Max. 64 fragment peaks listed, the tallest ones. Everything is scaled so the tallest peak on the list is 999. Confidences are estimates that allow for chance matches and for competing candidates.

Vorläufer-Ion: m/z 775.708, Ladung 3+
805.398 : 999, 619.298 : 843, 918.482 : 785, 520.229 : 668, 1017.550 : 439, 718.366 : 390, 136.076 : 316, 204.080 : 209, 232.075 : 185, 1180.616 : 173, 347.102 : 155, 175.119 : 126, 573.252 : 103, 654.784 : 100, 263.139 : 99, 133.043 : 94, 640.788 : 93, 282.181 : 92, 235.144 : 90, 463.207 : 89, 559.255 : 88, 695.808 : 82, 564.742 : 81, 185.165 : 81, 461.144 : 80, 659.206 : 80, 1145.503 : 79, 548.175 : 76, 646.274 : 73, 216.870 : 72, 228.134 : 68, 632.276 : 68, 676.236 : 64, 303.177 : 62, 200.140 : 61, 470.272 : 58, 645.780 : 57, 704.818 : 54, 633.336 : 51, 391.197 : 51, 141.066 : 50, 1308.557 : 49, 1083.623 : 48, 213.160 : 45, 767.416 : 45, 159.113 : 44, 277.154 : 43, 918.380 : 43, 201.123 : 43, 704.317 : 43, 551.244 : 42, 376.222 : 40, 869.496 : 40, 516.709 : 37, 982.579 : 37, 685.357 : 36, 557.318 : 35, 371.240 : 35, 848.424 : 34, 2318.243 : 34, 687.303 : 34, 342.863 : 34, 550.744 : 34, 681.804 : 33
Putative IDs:
1. C(+57.02)ADNSGAK(+114.04)NLYVISVVGC(+57.02)GAR - 99%
Modified residues: carbamidomethylation on C1, a diglycine remnant of ubiquitin on K8 and carbamidomethylation on C18
Elemental formula: C95H157N31O33S2
Calculated monoisotopic mass: 2324.1001 Da
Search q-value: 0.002
Source protein: 60s ribosomal protein l23 (A0A0F7SES1)
Protein positions: 28-48
Cleavage: one end was not made by the enzyme
Stretches of unproven order: C1-A2, G6-A7, G19-A20
Peak identities: 175.119 is y1; 303.177 is y3; 463.207 is y4; 520.229 is y5; 619.298 is y6; 718.366 is y7; 805.398 is y8; 918.482 is y9; 1017.550 is y10; 1180.616 is y11; 232.075 is b2; 347.102 is b3; 461.144 is b4; 548.175 is b5; 676.236 is b7; 918.380 is b8; 516.709 is b9++; 1145.503 is b10; 573.252 is b10++; 1308.557 is b11; 654.784 is b11++; 704.317 is b12++; 659.206 is b7-NH3; 564.742 is b10-NH3++; 645.780 is b11-H2O++; 646.274 is b11-NH3++; 695.808 is b12-NH3++; 133.043 is a1; 204.080 is a2; 185.165 is internal VI-CO; 200.140 is internal NL-CO; 201.123 is internal IS; 213.160 is internal VI; 228.134 is internal NL; 235.144 is internal YV-CO; 263.139 is internal YV; 277.154 is internal LY; 376.222 is internal LYV; 391.197 is internal NLY; 470.272 is internal K(+114.04)NL; 633.336 is internal K(+114.04)NLY; 136.076 is imm(Y); 704.818 is b12++ 13C

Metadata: This sample is of Phaffia rhodozyma origin. Experimental condition: strain: CBS 6938; genotype: wild type; material: cells; time: 12 h culture; extract: K-ε-GG ubiquitin remnant peptide enrichment. The sample was digested using trypsin. Recorded with HCD fragmentation (instrument: Q Exactive HF-X).